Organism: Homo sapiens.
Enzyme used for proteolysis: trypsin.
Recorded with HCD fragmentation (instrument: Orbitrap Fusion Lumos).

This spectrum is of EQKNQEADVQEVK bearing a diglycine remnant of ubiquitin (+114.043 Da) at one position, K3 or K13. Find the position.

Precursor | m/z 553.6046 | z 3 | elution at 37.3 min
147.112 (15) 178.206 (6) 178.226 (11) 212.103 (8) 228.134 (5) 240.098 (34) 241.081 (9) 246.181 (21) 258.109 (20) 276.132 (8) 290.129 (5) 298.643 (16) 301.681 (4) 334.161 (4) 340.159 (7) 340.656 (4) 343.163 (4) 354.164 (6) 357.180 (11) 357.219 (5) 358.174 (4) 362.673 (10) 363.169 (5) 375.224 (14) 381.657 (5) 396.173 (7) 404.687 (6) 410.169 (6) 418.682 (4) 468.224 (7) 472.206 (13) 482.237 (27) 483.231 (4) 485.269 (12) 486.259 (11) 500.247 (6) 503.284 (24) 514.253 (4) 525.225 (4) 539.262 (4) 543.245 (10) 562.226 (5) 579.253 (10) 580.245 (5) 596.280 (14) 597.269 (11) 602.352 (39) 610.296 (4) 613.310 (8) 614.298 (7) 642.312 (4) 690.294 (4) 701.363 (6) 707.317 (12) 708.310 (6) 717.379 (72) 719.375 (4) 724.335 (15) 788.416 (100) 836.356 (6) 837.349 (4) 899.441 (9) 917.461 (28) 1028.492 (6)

Localized to K3: EQK(gg)NQEADVQEVK. Evidence: y5 at 602.352, y6 at 717.379 and y7 at 788.416. Fits K3. Does not fit K13.

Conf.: confident
Peak identities: 147.112 [y1], 246.181 [y2], 375.224 [y3], 503.284 [y4], 602.352 [y5], 301.681 [y5++], 717.379 [y6], 788.416 [y7], 917.461 [y8], 258.109 [b2], 500.247 [b3], 707.317 [b11++], 485.269 [y4-H2O], 486.259 [y4-NH3], 899.441 [y8-H2O], 1028.492 [y9-NH3], 514.253 [y9-H2O++], 240.098 [b2-H2O], 241.081 [b2-NH3], 482.237 [b3-H2O], 596.280 [b4-H2O], 597.269 [b4-NH3], 298.643 [b4-H2O++], 724.335 [b5-H2O], 362.673 [b5-H2O++], 363.169 [b5-NH3++], 228.134 [internal VQ], 343.163 [internal DVQ], 357.180 [internal VQE], 472.206 [internal DVQE], 613.310 [internal QK(gg)NQ]